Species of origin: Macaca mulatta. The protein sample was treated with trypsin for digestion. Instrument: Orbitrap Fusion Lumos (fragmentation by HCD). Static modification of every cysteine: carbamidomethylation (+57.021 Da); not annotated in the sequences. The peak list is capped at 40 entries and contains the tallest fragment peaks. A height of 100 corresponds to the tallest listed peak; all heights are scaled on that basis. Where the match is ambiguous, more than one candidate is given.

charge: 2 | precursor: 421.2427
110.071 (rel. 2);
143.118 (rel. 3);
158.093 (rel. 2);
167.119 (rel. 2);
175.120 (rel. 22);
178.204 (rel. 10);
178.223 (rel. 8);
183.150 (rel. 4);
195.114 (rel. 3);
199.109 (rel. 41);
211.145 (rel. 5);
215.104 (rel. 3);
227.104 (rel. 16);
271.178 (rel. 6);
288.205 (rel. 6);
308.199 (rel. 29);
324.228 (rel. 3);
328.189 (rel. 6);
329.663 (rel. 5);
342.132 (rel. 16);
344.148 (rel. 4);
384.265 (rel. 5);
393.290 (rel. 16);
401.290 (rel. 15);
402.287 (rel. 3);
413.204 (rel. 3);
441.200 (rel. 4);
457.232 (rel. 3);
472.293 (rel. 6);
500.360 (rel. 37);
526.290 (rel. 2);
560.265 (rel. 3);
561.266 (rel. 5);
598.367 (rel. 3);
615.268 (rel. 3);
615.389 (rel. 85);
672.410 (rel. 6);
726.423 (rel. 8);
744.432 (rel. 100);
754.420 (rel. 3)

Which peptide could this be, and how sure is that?
PEDVLIR (confidence 0.99)

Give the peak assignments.
- y1, 175.120
- y2, 288.205
- y3, 401.290
- y4, 500.360
- y5, 615.389
- y5(2+), 308.199
- y6, 744.432
- b2, 227.104
- b3, 342.132
- b4, 441.200
- y1-NH3, 158.093
- y2-NH3, 271.178
- y3-NH3, 384.265
- y5-NH3, 598.367
- y6-H2O, 726.423
- a2, 199.109
- a4, 413.204
- DV internal, 215.104
- DVL internal, 328.189
- EDV internal, 344.148
- EDVL internal, 457.232

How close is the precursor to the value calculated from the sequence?
The calculated value is m/z 421.2425, and the resulting error is +0.4 ppm.